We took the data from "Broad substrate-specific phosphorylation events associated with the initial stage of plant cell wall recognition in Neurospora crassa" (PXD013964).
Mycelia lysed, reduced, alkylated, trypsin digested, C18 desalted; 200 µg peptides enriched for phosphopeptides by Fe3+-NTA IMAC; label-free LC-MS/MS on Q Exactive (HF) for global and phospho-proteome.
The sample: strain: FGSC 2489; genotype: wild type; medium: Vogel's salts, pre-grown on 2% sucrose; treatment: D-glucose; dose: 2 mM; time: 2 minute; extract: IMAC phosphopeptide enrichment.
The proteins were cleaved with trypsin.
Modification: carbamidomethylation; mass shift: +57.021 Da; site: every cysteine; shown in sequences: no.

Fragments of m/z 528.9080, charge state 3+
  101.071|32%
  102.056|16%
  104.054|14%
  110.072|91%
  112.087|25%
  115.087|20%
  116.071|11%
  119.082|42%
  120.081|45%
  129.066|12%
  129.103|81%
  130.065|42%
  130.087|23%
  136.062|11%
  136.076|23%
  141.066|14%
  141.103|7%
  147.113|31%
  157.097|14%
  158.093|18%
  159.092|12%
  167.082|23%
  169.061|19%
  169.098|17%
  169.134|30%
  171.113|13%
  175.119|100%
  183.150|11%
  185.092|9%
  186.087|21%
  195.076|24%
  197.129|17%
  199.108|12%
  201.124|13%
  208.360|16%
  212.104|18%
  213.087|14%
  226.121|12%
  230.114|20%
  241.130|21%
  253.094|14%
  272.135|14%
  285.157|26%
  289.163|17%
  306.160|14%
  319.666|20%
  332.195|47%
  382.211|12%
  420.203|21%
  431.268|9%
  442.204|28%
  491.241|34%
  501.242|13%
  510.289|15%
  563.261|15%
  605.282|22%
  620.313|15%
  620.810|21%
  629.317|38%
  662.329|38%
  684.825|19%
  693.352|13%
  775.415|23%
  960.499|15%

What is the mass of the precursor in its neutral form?
1583.702 Da, i.e. (m/z − 1.00728) × 3.

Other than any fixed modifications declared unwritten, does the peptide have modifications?
Yes (phosphorylation on S6).

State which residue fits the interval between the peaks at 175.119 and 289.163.
Peak-to-peak difference 114.044; matches asparagine (N), residue mass 114.043.

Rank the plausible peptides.
#1 TQQRLS[Phospho]WNAMNR [0.99]

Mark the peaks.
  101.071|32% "immonium Q"
  102.056|16% "unassigned"
  104.054|14% "immonium M"
  110.072|91% "unassigned"
  112.087|25% "immonium R-NH3"
  115.087|20% "unassigned"
  116.071|11% "unassigned"
  119.082|42% "unassigned"
  120.081|45% "unassigned"
  129.066|12% "unassigned"
  129.103|81% "unassigned"
  130.065|42% "unassigned"
  130.087|23% "unassigned"
  136.062|11% "unassigned"
  136.076|23% "unassigned"
  141.066|14% "unassigned"
  141.103|7% "unassigned"
  147.113|31% "unassigned"
  157.097|14% "unassigned"
  158.093|18% "y1-NH3"
  159.092|12% "immonium W"
  167.082|23% "unassigned"
  169.061|19% "unassigned"
  169.098|17% "unassigned"
  169.134|30% "unassigned"
  171.113|13% "unassigned"
  175.119|100% "y1"
  183.150|11% "unassigned"
  185.092|9% "unassigned"
  186.087|21% "unassigned"
  195.076|24% "unassigned"
  197.129|17% "unassigned"
  199.108|12% "unassigned"
  201.124|13% "unassigned"
  208.360|16% "unassigned"
  212.104|18% "b2-H2O"
  213.087|14% "b2-NH3"
  226.121|12% "unassigned"
  230.114|20% "b2"
  241.130|21% "unassigned"
  253.094|14% "unassigned"
  272.135|14% "y2-NH3"
  285.157|26% "unassigned"
  289.163|17% "y2"
  306.160|14% "unassigned"
  319.666|20% "unassigned"
  332.195|47% "unassigned"
  382.211|12% "unassigned"
  420.203|21% "y3"
  431.268|9% "unassigned"
  442.204|28% "unassigned"
  491.241|34% "y4"
  501.242|13% "unassigned"
  510.289|15% "unassigned"
  563.261|15% "unassigned"
  605.282|22% "y5"
  620.313|15% "unassigned"
  620.810|21% "unassigned"
  629.317|38% "y10-H3PO4++"
  662.329|38% "unassigned"
  684.825|19% "unassigned"
  693.352|13% "y11-H3PO4++"
  775.415|23% "unassigned"
  960.499|15% "unassigned"

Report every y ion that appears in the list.
y1, y2, y3, y4 and y5.

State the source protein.
Ropy-7 protein (ro-7, Q1K4V8), residues 616 to 627.

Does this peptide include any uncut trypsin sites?
No cut occurred after R4, so the count is 1.